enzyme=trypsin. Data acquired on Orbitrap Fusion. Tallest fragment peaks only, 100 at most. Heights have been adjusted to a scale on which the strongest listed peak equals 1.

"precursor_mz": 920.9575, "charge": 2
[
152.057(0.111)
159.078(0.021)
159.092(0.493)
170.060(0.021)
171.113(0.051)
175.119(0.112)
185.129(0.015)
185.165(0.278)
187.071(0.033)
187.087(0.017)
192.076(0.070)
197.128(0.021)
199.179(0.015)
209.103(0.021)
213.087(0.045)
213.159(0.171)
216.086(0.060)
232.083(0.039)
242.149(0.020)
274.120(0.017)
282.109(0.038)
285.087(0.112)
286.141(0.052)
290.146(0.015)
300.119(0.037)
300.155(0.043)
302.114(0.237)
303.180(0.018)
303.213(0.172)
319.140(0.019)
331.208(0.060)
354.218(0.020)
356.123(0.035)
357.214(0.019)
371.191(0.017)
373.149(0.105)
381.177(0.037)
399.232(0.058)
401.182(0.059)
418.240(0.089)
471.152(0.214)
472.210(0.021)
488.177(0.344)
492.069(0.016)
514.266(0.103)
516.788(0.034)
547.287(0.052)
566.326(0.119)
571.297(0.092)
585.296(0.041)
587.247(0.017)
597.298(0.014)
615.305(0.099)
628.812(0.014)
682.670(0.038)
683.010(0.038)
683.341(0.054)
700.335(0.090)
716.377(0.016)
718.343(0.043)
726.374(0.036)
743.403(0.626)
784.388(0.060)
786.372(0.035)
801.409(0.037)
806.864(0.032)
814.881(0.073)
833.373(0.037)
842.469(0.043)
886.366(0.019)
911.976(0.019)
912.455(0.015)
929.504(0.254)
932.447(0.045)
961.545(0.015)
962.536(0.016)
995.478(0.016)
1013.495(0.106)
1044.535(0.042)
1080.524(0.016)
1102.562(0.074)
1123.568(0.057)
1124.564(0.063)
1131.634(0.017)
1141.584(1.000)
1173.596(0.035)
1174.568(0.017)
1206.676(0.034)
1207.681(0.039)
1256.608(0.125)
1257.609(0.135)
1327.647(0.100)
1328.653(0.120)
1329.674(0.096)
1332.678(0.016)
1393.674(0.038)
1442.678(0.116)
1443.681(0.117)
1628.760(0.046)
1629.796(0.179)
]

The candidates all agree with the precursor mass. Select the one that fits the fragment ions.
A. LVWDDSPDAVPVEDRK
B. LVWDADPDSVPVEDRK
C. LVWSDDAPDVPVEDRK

LVWDADPDSVPVEDRK, option B. Ion types: b and y; matched: 12 for A, 19 for B and 10 for C.

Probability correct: 0.99
Matched peaks: {"303.21": "y2", "418.24": "y3", "547.29": "y4", "743.40": "y6", "842.47": "y7", "929.50": "y8", "1044.54": "y9", "1141.58": "y10", "571.30": "y10++", "1256.61": "y11", "628.81": "y11++", "1327.65": "y12", "1442.68": "y13", "1628.76": "y14", "814.88": "y14++", "213.16": "b2", "514.27": "b4", "585.30": "b5", "700.34": "b6", "726.37": "y6-NH3", "1123.57": "y10-H2O", "1124.56": "y10-NH3", "185.17": "a2", "912.46": "p-NH3++", "187.07": "internal DA", "197.13": "internal VP", "213.09": "internal DP", "274.12": "internal WD-CO", "282.11": "internal PDS-H2O", "300.12": "internal PDS", "302.11": "internal WD", "373.15": "internal WDA", "401.18": "internal VWD", "488.18": "internal WDAD", "597.30": "internal PVEDR", "159.09": "immonium W", "1257.61": "y11 M+1", "1328.65": "y12 M+1", "1443.68": "y13 M+1"}